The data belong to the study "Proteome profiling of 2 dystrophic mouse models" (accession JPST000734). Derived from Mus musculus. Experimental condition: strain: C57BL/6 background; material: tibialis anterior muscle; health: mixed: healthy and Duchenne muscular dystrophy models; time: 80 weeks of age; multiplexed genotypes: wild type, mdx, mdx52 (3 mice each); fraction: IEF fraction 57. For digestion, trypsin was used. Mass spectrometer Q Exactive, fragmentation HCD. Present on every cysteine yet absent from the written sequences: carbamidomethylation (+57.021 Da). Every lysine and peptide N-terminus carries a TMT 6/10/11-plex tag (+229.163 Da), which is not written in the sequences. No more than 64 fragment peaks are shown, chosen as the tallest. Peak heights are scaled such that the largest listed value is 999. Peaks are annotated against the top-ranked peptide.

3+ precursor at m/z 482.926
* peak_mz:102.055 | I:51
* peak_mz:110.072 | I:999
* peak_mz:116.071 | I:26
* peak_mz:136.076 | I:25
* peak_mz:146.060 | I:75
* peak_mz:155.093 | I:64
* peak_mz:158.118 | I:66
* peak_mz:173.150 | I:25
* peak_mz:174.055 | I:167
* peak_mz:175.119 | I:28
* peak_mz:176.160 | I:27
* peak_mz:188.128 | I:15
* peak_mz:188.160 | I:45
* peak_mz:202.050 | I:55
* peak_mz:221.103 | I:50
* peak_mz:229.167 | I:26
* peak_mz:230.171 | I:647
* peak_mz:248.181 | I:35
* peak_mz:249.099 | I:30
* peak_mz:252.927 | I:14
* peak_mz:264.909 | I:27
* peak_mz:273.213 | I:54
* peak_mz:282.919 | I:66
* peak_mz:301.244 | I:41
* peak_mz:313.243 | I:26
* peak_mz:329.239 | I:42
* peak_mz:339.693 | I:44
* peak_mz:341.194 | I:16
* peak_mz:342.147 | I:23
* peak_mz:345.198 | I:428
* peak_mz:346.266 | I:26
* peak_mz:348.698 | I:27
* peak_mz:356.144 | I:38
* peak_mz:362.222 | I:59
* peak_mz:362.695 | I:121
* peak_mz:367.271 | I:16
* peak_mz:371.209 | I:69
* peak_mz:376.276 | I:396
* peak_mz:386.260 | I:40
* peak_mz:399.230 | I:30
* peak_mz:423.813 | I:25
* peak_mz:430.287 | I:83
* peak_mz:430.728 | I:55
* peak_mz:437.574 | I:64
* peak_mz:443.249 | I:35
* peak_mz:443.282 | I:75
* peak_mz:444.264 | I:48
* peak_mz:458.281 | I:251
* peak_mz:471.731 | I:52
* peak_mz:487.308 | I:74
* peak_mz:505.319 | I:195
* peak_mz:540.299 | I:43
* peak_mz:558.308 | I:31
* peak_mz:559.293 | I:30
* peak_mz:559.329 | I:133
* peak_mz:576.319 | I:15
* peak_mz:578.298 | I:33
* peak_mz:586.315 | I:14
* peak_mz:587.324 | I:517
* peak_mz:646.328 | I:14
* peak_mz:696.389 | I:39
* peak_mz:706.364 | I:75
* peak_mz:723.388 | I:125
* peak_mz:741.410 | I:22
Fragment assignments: 102.055 (E immonium), 110.072 (H immonium), 230.171 (whole tag), 345.198 (b1), 362.695 (b4++), 376.276 (y1), 430.287 (a2), 430.728 (y4++), 458.281 (b2), 471.731 (b5++), 487.308 (y2-H2O), 505.319 (y2), 559.329 (a3), 587.324 (b3), 723.388 (y3)
Candidate sequences:
- DLEHW[+31.9898]EK, 90%
Elemental formula: C59[13C]8H101N13[15N]2O20; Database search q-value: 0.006; Organism: Mus musculus